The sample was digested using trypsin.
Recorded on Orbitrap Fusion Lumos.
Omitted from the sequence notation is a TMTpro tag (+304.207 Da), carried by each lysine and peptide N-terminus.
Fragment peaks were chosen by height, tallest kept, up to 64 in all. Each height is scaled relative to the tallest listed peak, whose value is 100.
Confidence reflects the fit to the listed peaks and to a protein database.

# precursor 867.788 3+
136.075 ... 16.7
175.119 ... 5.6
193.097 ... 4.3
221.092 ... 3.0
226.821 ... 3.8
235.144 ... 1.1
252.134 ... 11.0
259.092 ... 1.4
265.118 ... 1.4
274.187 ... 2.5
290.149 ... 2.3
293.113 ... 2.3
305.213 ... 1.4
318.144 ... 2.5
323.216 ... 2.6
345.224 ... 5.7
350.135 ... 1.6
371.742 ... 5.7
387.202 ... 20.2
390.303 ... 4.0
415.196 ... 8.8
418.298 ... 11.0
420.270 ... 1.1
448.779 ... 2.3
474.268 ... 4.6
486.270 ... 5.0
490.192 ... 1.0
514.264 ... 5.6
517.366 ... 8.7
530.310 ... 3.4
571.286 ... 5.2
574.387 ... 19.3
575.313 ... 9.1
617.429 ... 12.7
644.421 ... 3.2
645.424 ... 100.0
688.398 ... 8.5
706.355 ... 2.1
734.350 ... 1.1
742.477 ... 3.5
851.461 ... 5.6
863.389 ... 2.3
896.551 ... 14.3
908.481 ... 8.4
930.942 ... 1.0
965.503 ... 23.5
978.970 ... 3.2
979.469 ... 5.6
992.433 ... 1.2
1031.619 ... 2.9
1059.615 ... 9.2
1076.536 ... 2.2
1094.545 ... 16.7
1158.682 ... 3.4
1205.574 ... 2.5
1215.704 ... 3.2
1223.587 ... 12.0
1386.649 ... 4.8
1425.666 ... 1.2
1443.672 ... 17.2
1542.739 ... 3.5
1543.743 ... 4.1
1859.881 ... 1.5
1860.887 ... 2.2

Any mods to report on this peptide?
No, none.

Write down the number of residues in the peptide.
It contains 22 residues.

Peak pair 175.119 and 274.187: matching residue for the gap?
Here the gap is 99.068, a match for valine (V) with its residue mass of 99.068.

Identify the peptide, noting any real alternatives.
LVGAPPGYVGYEEGGYLTEAVR
How sure: 99%

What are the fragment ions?
Y immonium	136.075
y1+	175.119
internal GY-CO	193.097
internal GY	221.092
internal PPG	252.134
internal EE	259.092
internal YE-CO	265.118
y2+	274.187
internal YE	293.113
cleaved tag	305.213
internal PGY	318.144
y3+	345.224
internal GYE	350.135
a1+	390.303
internal PPGY	415.196
b1+	418.298
y4+	474.268
internal PPGYV	514.264
b2+	517.366
internal PPGYVG	571.286
b3+	574.387
y5+	575.313
a4+	617.429
b4+	645.424
y6+	688.398
b5+	742.477
y7+	851.461
b7+	896.551
y8+	908.481
y9+	965.503
y18++	978.970
y18++ 13C	979.469
a8+	1031.619
b8+	1059.615
y10-H2O+	1076.536
y10+	1094.545
b9+	1158.682
y11-H2O+	1205.574
b10+	1215.704
y11+	1223.587
y12+	1386.649
y13-H2O+	1425.666
y13+	1443.672
y14+	1542.739
y14+ 13C	1543.743
y17+	1859.881
y17+ 13C	1860.887

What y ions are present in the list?
y1, y2, y3, y4, y5, y6, y7, y8, y9, y10, y11, y12, y13, y14, y17 and y18.

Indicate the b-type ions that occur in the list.
b1, b2, b3, b4, b5, b7, b8, b9 and b10.

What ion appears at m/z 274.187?
What appears at m/z 274.187 is y2+, namely the last 2 residues (VR), charge 1+.